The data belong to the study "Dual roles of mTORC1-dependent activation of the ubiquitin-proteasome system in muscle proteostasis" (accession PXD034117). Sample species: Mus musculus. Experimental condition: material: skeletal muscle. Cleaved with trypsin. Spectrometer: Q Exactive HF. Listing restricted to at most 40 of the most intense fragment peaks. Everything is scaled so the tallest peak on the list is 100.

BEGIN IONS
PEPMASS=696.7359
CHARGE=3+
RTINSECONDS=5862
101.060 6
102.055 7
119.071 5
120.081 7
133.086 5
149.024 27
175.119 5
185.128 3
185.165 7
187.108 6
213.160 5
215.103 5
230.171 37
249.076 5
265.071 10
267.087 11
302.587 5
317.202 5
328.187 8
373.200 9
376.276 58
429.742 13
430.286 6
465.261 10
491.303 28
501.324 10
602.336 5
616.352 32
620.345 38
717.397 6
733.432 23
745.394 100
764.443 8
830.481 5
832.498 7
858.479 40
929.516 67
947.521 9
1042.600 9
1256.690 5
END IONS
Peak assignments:
| m/z | ion |
|---|---|
| 376.276 | y1 +K[TMT6plex] |
| 491.303 | y2 +D |
| 620.345 | y3 +E |
| 733.432 | y4 +L |
| 832.498 | y5 +V |
| 947.521 | y6 +D |
| 317.202 | b1 +[TMT6plex]-S |
| 430.286 | b2 +L |
| 501.324 | b3 +A |
| 616.352 | b4 +D |
| 745.394 | b5 +E |
| 858.479 | b6 +L |
| 929.516 | b7 +A |
| 1042.600 | b8 +L |
| 1256.690 | b10 +VD |
| 602.336 | y3-H2O |
| 465.261 | y6-H2O++ |
| 717.397 | a5 |
| 830.481 | a6 |
| 185.128 | int(LA) |
| 185.165 | int(LV-CO) |
| 187.108 | int(VD-CO) |
| 213.160 | int(LV) |
| 215.103 | int(VD) |
| 328.187 | int(LVD) |
| 102.055 | imm. E |
| 230.171 | intact tag |
Best candidate: [TMT6plex]-SLADELALVDVLEDK[TMT6plex] (confidence 0.99)
PTMs: a TMT 6/10/11-plex tag on the N-terminus and a TMT 6/10/11-plex tag on K15
Molecular formula: C87[13C]8H160N18[15N]2O31
Calculated monoisotopic mass: 2087.1767 Da
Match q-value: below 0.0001
Protein: L-lactate dehydrogenase B chain (Ldhb, P16125)
Position in protein: 44-58
Organism: Mus musculus
Neutral mass: 2087.186 Da
Residues whose order the peaks leave open: none